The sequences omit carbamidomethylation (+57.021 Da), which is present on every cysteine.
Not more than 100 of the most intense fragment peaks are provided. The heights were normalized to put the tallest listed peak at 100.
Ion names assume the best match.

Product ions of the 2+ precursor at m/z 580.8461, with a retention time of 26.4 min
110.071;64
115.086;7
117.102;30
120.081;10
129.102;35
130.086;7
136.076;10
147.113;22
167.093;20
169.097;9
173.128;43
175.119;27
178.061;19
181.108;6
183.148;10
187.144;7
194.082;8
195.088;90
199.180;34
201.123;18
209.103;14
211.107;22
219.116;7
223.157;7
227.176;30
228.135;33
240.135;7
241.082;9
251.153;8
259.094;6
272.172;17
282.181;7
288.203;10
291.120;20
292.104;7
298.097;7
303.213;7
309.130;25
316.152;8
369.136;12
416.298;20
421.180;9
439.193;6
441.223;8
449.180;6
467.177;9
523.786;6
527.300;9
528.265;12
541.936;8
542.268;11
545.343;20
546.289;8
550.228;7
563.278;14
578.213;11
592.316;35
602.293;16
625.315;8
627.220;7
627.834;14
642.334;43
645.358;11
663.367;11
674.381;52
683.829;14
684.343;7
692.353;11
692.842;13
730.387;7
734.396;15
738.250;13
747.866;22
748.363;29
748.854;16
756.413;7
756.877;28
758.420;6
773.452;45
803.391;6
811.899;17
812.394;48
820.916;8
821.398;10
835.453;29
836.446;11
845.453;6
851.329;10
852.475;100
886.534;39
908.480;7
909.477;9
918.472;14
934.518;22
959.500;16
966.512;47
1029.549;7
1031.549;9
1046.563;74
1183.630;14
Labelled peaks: y1 +K = 147.113 | y6 = 663.367 | y7 +A = 734.396 | y8 +T = 835.453 | y9 +V = 934.518 | b2 +LL = 227.176 | b9 = 886.534 | y1-H2O = 129.102 | y1-NH3 = 130.086 | y6-H2O = 645.358 | a2 = 199.180
Peptide call: LLVTASTSLQK, 0.90
Chemical formula: C51H93N13O17
Explained intensity: 14%
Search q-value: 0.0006
Protein: Huntingtin-interacting protein 1-related protein (HIP1R, A0AAA9TRR7)
Location: 943-953
Organism: Bos taurus
Measured neutral mass: 1159.678 Da
Apparently also in the isolation window: VQEEAHCLVEELRK, 3+, precursor 580.63. Ions: b2 = 228.135 | y2 = 303.213 | y3 = 416.298 | y4 = 545.343 | y5 = 674.381 | y6 = 773.452 | y8 = 1046.563 | y9 = 1183.630

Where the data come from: Biological source: Bos taurus. Sample conditions: strain: Holstein; material: rumen epithelium. Enzyme: trypsin. How were the spectra acquired? On Q Exactive HF, using HCD.